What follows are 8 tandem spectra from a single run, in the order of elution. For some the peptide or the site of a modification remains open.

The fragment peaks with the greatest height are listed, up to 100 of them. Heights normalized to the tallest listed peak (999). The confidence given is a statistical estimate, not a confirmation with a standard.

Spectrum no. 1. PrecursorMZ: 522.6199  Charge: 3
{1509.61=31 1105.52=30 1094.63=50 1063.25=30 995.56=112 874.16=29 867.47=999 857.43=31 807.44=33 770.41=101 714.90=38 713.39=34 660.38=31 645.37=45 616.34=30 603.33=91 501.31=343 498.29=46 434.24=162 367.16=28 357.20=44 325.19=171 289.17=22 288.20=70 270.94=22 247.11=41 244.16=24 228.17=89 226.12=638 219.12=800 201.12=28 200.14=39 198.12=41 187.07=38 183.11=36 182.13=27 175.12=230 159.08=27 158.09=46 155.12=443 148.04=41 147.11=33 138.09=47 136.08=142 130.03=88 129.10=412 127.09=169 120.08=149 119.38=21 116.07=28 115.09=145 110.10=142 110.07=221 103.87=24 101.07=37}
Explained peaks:
mz,ion
175.12,y1
288.20,y2
501.31,y5
616.34,y6
713.39,y7
357.20,y7++
770.41,y8
867.47,y9
434.24,y9++
995.56,y10
498.29,y10++
1094.63,y11
660.38,y13++
247.11,b2
158.09,y1-NH3
603.33,y12-NH3++
183.11,b2-CH4SO
1105.52,b11-NH3
219.12,a2
198.12,int(PQ-CO)
226.12,int(PQ)
228.17,int(VK)
325.19,int(VPQ)
101.07,immonium Q
Putative IDs: {"M(ox)VPQVKPGPDGGVLR": 0.99}
Modified residues: oxidation on M1; Formula: C68H116N20O20S; Monoisotopic mass: 1564.8395 Da; Taxon: Homo sapiens

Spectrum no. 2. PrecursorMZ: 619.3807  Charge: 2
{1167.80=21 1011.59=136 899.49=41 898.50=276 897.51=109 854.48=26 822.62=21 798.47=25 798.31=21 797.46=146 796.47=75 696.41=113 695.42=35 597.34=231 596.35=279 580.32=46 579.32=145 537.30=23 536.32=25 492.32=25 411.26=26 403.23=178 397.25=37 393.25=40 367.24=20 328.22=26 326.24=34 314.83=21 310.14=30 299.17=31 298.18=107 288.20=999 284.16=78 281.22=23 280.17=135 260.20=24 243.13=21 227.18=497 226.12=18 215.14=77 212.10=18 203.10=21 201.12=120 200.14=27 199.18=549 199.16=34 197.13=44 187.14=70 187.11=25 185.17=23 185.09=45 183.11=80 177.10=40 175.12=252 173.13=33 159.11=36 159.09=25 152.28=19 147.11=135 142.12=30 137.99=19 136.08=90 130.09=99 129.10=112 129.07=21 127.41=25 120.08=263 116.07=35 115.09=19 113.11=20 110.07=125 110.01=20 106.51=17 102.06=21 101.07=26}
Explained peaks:
mz,ion
175.12,y1
288.20,y2
403.23,y3
597.34,y5
299.17,y5++
696.41,y6
797.46,y7
898.50,y8
1011.59,y9
227.18,b2
580.32,y5-NH3
199.18,a2
173.13,int(TV-CO)
183.11,int(TV-H2O)
185.09,int(TT-H2O)
187.14,int(IT-CO)
197.13,int(VP)
201.12,int(TV)
203.10,int(TT)
215.14,int(IT)
280.17,int(TVP-H2O)
298.18,int(TVP)
310.14,int(PPN(deam))
Putative IDs: {"ILITTVPPN(deam)LR": 0.99}
Modified residues: deamidation on N9; Formula: C57H100N14O16; Monoisotopic mass: 1236.7442 Da; Taxon: Homo sapiens

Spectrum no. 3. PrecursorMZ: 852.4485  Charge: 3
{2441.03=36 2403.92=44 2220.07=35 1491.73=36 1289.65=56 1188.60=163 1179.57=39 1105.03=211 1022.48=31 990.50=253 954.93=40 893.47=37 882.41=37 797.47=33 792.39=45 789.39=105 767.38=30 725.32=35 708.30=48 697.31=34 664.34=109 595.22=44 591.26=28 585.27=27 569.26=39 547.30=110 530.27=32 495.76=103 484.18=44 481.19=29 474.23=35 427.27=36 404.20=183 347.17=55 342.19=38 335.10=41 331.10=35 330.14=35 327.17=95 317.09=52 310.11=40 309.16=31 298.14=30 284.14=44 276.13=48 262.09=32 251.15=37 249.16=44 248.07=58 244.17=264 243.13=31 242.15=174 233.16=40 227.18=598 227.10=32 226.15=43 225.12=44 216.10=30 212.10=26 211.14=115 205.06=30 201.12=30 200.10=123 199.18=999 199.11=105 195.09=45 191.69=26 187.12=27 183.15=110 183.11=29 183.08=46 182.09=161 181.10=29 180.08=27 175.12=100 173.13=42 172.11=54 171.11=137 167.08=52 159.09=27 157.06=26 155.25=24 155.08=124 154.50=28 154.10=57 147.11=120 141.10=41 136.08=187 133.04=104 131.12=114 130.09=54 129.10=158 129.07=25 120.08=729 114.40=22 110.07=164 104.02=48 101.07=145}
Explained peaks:
mz,ion
147.11,y1
244.17,y2
404.20,y3
664.34,y5
792.39,y6
893.47,y7
990.50,y8
495.76,y8++
1188.60,y10
1289.65,y11
1491.73,y13
227.18,b2
129.10,y1-H2O
130.09,y1-NH3
226.15,y2-H2O
199.18,a2
171.11,int(TP-CO)
181.10,int(TP-H2O)
195.09,int(GH)
199.11,int(TP)
216.10,int(QS)
242.15,int(IQ)
251.15,int(HI)
276.13,int(QF)
327.17,int(PTQ)
474.23,int(PTQF)
101.07,immonium Q
110.07,immonium H
120.08,immonium F
133.04,immonium C(cam)
Putative IDs: {"LIIQSSNGHITTTPTPTQFLC(cam)PK with an M+1 precursor": 0.80, "LIIQSSN(deam)GHITTTPTPTQFLC(cam)PK": 0.10}
Taxon: Homo sapiens

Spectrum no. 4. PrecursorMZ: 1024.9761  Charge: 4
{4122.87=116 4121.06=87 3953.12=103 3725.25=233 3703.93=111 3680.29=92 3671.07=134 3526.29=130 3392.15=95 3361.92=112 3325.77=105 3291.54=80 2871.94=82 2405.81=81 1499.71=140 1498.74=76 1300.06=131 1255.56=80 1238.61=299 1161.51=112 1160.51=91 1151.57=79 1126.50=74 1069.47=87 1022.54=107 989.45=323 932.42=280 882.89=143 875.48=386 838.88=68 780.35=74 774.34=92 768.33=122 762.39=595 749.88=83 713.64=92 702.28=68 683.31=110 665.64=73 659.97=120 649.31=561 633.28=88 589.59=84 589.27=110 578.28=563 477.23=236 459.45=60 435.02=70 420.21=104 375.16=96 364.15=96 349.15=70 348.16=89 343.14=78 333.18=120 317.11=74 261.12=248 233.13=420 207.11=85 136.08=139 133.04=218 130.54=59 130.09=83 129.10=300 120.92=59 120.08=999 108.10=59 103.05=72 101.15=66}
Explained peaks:
mz,ion
333.18,y3
420.21,y4
477.23,y5
578.28,y6
649.31,y7
762.39,y8
875.48,y9
1022.54,y10
1238.61,y12
1498.74,y14
749.88,y14++
317.11,b3
633.28,b6
1255.56,b12
882.89,b17++
932.42,b18++
989.45,b19++
659.97,b19+++
1069.47,b20++
1300.06,b24++
129.10,y1-H2O
130.09,y1-NH3
774.34,b15-NH3++
1160.51,b22-H2O++
233.13,int(PY-CO)
261.12,int(PY)
348.16,int(PYS)
349.15,int(SFN)
364.15,int(SEF)
375.16,int(NPY)
120.08,immonium F
133.04,immonium C(cam)
136.08,immonium Y
Putative IDs: {"SN(deam)NTSKPSHSVDAHTAEVNC(cam)LSFNPYSEFILATGSADK": 0.60, "SNN(deam)TSKPSHSVDAHTAEVNC(cam)LSFNPYSEFILATGSADK": 0.30}
Taxon: Homo sapiens

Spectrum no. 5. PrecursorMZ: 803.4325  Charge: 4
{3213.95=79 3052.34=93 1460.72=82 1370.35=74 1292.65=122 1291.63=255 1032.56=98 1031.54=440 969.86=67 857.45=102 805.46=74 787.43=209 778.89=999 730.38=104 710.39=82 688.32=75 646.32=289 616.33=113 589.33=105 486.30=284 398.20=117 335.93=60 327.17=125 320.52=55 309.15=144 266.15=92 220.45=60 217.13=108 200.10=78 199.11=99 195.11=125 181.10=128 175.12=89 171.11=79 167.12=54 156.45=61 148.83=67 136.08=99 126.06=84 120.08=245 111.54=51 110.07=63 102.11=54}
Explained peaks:
mz,ion
175.12,y1
486.30,y4
710.39,y6
857.45,y7
1291.63,y11
646.32,y11++
730.38,y13++
778.89,y14++
199.11,b2
787.43,b8
1031.54,b10
181.10,b2-H2O
171.11,a2
167.12,int(PP-CO)
195.11,int(PP)
200.10,int(QA)
266.15,int(PPA)
309.15,int(PTQ-H2O)
327.17,int(PTQ)
398.20,int(PTQA)
589.33,int(PPPSPL)
110.07,immonium H
120.08,immonium F
136.08,immonium Y
Putative IDs: {"TPPPPSPLPFPTQAILPPAPSSYFSHPTIR": 0.90}
Modified residues: none; Formula: C153H228N36O40; Monoisotopic mass: 3209.6914 Da; Taxon: Homo sapiens

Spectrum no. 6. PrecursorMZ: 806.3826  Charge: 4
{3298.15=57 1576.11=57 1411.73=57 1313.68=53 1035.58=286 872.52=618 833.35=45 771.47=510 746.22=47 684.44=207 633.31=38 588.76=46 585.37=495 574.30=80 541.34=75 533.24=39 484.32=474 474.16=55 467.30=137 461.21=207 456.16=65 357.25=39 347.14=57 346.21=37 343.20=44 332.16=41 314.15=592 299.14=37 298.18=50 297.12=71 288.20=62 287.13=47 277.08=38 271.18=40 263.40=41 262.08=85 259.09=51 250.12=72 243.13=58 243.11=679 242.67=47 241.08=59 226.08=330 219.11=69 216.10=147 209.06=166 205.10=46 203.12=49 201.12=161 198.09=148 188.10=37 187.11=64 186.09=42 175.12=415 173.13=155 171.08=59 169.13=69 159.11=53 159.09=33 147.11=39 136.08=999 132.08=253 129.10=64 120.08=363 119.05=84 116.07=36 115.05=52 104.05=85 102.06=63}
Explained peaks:
mz,ion
175.12,y1
288.20,y2
484.32,y4
242.67,y4++
585.37,y5
684.44,y6
771.47,y7
872.52,y8
1035.58,y9
243.11,b2
314.15,b3
461.21,b4
574.30,b5
271.18,y2-NH3
467.30,y4-NH3
226.08,b2-NH3
297.12,b3-NH3
833.35,b7-NH3
159.11,int(SV-CO)
173.13,int(VT-CO)
186.09,int(AN)
187.11,int(SV)
188.10,int(NT-CO)
198.09,int(NT-H2O)
201.12,int(VT)
216.10,int(NT)
219.11,int(AF)
241.08,int(EE-H2O)
243.13,int(IE)
259.09,int(EE)
262.08,int(M(ox)N)
287.13,int(ANT)
298.18,int(VTP)
332.16,int(TMV)
347.14,int(NTM)
102.06,immonium E
104.05,immonium M
120.08,immonium F
136.08,immonium Y
Putative IDs: {"NQAFIEM(ox)NTEEAANTMVNYYTSVTPVLR": 0.85}
Modified residues: oxidation on M7; Formula: C139H216N36O48S2; Monoisotopic mass: 3221.5009 Da; Taxon: Homo sapiens

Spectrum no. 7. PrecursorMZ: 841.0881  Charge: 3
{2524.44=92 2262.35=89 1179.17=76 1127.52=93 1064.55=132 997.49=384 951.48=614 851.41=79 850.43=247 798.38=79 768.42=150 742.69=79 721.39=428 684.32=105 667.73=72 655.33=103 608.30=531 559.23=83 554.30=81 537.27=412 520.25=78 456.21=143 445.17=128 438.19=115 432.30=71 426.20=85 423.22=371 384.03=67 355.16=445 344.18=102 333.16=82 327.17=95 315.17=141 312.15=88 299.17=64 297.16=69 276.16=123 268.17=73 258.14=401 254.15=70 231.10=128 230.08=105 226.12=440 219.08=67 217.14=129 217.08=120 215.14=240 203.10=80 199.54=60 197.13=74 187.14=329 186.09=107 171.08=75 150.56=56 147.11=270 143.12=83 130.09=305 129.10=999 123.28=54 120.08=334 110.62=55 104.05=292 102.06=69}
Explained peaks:
mz,ion
147.11,y1
276.16,y2
423.22,y3
537.27,y4
608.30,y5
721.39,y6
850.43,y7
951.48,y8
1064.55,y9
554.30,b5
655.33,b6
768.42,b7
997.49,b10
129.10,y1-H2O
130.09,y1-NH3
258.14,y2-H2O
520.25,y4-NH3
186.09,int(AN)
187.14,int(TL-CO)
197.13,int(TL-H2O)
203.10,int(ET-CO)
215.14,int(TL)
217.08,int(TD)
226.12,int(PQ)
230.08,int(N(deam)GG)
231.10,int(ET)
297.16,int(APQ)
299.17,int(LAN)
333.16,int(ANF)
344.18,int(ETL)
355.16,int(PQE)
456.21,int(PQET)
684.32,int(PQETLN(deam))
102.06,immonium E
104.05,immonium M
120.08,immonium F
Putative IDs: {"KAPQETLN(deam)GGITDMLTELANFEK": 0.99}
Modified residues: deamidation on N8; Formula: C109H177N27O39S; Monoisotopic mass: 2520.2418 Da; Taxon: Homo sapiens

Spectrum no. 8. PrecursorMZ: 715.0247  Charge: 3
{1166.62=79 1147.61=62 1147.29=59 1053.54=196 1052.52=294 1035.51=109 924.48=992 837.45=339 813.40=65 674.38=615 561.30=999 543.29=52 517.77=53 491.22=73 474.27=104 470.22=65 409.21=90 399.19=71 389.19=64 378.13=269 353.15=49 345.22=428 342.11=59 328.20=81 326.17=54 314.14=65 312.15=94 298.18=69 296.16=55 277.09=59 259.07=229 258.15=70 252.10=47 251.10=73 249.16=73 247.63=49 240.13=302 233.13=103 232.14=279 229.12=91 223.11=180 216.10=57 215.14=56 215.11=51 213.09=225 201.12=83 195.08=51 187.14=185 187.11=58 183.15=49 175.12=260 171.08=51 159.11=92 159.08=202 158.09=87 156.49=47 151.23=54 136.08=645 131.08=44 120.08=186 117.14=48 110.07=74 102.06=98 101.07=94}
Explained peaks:
mz,ion
175.12,y1
232.14,y2
345.22,y3
474.27,y4
561.30,y5
674.38,y6
837.45,y7
924.48,y8
159.08,b2
258.15,b3
158.09,y1-NH3
215.11,y2-NH3
328.20,y3-NH3
543.29,y5-H2O
1035.51,y9-NH3
517.77,y9-H2O++
1147.61,y10-H2O
240.13,b3-H2O
470.22,b5-H2O
813.40,b8-H2O
131.08,a2
159.11,int(SV-CO)
187.11,int(SV)
187.14,int(TL-CO)
201.12,int(IS)
215.14,int(TL)
216.10,int(QS)
223.11,int(SY-CO)
229.12,int(VE)
251.10,int(SY)
259.07,int(EM(ox)-H2O)
277.09,int(EM(ox))
378.13,int(TEM(ox))
101.07,immonium Q
102.06,immonium E
136.08,immonium Y
Putative IDs: {"ASVETLTEM(ox)LQSYISEIGR": 0.99}
Modified residues: oxidation on M9; Formula: C91H151N23O34S; Monoisotopic mass: 2142.0515 Da; Taxon: Homo sapiens

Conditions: Source species: Homo sapiens. Proteome profiling of primary human endothelial cells and fibroblasts stimulated with interleukin 1-beta, fractionated into secreted, cytoplasmic and nuclear proteins, to define cell type-specific inflammatory signatures. This dataset holds only the nuclear protein fraction of untreated (control) human umbilical vein endothelial cells. Experimental condition: strain: primary human umbilical vein endothelial cells (HUVEC); material: cells; extract: nuclear protein fraction; treatment: untreated control; method: Q Exactive, data-dependent label-free. Proteins were proteolysed with trypsin. How were the ions fragmented? By HCD.